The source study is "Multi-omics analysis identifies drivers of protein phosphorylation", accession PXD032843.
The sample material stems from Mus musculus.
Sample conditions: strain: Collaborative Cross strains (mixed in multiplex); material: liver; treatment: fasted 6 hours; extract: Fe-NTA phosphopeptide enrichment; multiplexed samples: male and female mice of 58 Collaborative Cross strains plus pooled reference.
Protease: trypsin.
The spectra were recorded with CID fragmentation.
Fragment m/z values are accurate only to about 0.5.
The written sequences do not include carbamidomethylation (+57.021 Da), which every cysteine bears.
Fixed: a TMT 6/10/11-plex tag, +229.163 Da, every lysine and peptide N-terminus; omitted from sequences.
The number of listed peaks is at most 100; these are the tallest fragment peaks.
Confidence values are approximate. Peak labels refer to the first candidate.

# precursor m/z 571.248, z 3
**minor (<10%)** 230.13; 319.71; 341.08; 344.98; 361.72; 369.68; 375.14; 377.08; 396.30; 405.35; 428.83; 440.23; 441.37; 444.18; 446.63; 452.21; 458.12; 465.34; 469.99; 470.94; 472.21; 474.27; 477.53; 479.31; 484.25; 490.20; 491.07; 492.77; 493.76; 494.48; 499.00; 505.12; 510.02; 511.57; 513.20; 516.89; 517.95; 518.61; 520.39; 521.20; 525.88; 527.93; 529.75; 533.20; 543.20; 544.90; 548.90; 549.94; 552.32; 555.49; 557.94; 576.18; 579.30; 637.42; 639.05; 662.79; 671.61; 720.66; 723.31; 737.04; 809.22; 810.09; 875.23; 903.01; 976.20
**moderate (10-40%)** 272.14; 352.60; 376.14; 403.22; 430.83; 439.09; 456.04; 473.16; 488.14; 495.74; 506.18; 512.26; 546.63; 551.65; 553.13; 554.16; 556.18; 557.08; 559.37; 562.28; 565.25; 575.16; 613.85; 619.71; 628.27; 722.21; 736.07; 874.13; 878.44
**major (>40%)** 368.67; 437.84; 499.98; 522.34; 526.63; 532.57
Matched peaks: y6++ (368.67), b5 (722.21), y3 (439.09), b10-H2O++ (628.27), y2 (272.14), y8++ (495.74), prec-H2O+++ (565.25), y6 (736.07), a2 or y7-H3PO4++ (403.22), b3 or b8-H3PO4++ (488.14), b4 (575.16), y7++ (452.21), b5 iso1 (723.31), y3-H3PO4 (341.08), y3 iso1 (440.23), b6 (809.22), b4 iso1 (576.18), y6 iso1 (737.04)
Possible peptides:
* NSGSFSS[+79.9663]PSIS[+79.9663]PR - fair, 75%
* NSGSFSS[+79.9663]PS[+79.9663]ISPR - speculative, 20%
The site of the modification is ambiguous.